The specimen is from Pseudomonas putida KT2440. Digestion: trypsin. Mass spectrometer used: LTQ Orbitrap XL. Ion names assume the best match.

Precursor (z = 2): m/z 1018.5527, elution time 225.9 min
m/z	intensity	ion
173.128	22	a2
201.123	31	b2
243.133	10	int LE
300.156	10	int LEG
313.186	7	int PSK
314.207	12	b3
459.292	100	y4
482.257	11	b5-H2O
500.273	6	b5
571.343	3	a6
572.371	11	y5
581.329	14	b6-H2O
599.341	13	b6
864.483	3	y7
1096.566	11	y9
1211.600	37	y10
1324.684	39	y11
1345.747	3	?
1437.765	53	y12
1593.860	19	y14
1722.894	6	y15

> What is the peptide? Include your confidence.
SILEGVLLDTMYEIPSKK [99%]

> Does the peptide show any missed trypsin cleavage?
Cleavage did not occur after K17; the total is 1.

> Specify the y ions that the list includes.
y4, y5, y7, y9, y10, y11, y12, y14 and y15.

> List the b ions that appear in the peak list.
b2, b3, b5 and b6.